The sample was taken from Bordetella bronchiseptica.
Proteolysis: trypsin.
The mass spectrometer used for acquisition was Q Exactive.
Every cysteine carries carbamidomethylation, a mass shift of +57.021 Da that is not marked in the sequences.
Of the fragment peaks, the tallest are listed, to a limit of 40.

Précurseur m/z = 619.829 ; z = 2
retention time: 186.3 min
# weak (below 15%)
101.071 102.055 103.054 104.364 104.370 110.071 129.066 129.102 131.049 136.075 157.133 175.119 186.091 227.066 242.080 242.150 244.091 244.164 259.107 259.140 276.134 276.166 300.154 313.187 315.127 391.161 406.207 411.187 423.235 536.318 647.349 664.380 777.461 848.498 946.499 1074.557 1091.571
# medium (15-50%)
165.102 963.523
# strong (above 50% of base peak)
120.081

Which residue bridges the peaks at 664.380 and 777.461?
The gap is 113.081, which matches leucine or isoleucine (L/I), residue mass 113.084.

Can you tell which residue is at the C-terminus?
Arginine, R.

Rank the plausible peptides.
FQDALQLFTR
Match confidence: confident, 99%

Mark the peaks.
120.081 imm F, 963.523 y8, 848.498 y7, 276.134 b2, 664.380 y5, 175.119 y1, 777.461 y6, 101.071 imm Q, 259.107 b2-NH3, 536.318 y4, 391.161 b3, 1074.557 y9-NH3, 276.166 y2, 423.235 y3, 259.140 y2-NH3, 244.091 int. QD, 315.127 int. QDA, 242.150 int. LQ, 300.154 int. DAL, 647.349 y5-NH3, 406.207 y3-NH3, 946.499 y8-NH3, 313.187 int. ALQ

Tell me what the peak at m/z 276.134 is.
Assignment for m/z 276.134: b2, i.e. the first 2 residues (FQ), charge 1+.